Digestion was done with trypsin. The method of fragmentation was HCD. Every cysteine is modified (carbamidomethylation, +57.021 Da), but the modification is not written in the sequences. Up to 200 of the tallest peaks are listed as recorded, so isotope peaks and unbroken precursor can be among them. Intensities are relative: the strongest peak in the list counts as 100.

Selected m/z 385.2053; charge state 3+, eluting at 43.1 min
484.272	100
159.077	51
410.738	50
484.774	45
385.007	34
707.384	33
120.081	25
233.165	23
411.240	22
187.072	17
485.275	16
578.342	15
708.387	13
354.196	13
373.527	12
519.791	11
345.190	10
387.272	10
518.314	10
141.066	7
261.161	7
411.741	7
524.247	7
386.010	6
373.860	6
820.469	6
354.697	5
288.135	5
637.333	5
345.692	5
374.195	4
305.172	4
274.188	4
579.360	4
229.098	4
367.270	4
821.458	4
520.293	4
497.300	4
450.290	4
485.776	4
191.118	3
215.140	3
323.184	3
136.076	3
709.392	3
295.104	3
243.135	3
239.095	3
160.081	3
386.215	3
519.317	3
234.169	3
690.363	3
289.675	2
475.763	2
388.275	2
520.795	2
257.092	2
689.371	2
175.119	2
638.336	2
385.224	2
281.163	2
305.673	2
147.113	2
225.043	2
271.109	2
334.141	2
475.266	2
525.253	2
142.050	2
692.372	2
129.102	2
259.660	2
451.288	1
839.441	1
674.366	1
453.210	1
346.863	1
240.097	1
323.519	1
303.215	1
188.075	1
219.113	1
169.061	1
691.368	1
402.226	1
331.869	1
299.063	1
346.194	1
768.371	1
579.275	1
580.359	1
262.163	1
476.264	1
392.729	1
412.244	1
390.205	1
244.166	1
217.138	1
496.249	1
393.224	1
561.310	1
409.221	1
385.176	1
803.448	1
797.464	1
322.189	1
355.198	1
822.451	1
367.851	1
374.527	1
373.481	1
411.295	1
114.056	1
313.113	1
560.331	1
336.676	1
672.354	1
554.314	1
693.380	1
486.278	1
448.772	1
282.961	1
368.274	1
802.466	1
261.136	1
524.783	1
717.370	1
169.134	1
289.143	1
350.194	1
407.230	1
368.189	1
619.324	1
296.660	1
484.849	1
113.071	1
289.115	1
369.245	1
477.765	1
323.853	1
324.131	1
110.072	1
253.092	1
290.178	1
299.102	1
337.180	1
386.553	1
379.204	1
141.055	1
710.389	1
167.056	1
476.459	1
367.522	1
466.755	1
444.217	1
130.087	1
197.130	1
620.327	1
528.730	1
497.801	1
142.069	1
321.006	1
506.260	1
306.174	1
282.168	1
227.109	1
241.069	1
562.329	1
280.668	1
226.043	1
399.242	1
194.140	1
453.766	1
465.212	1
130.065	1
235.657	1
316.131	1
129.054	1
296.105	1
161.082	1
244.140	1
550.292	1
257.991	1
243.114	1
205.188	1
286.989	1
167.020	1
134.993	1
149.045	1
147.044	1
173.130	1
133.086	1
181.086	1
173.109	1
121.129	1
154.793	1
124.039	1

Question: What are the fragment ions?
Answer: 120.081: F immonium, 129.102: y1-H2O, 130.087: y1-NH3, 147.113: y1, 159.077: a2, 160.081: a2 isotope, 161.082: a2 2nd isotope, 169.061: b2-H2O, 187.072: b2, 188.075: b2 isotope, 191.118: int AF-CO, 215.140: int LE-CO, 219.113: int AF, 233.165: int FL-CO, 234.169: int FL-CO isotope, 243.135: int LE, 244.140: int LE isotope, 261.161: int FL, 262.163: int FL isotope, 281.163: y4-NH3^2, 289.675: y4^2, 290.178: y4^2 isotope, 303.215: y2, 316.131: b3-H2O, 323.184: y7^3, 323.519: y7^3 isotope, 323.853: y7^3 2nd isotope, 334.141: b3, 345.190: y5-H2O^2, 345.692: y5-H2O^2 isotope, 346.194: y5-H2O^2 2nd isotope, 346.863: y8^3, 354.196: y5^2, 354.697: y5^2 isotope, 355.198: y5^2 2nd isotope, 379.204: p-H2O^3, 390.205: int FLE, 402.226: y6-NH3^2, 410.738: y6^2, 411.240: y6^2 isotope, 411.741: y6^2 2nd isotope, 412.244: y6^2 3rd isotope, 475.266: y7-H2O^2, 475.763: y7-NH3^2, 476.264: y7-NH3^2 isotope, 484.272: y7^2, 484.774: y7^2 isotope, 485.275: y7^2 2nd isotope, 485.776: y7^2 3rd isotope, 519.791: y8^2, 520.293: y8^2 isotope, 520.795: y8^2 2nd isotope, 560.331: y4-H2O, 561.310: y4-NH3, 578.342: y4, 689.371: y5-H2O, 690.363: y5-NH3, 691.368: y5-NH3 isotope, 707.384: y5, 708.387: y5 isotope, 709.392: y5 2nd isotope, 710.389: y5 3rd isotope, 802.466: y6-H2O, 803.448: y6-NH3, 820.469: y6

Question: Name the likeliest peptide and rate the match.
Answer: DAFLEQFRK - almost certain, 99%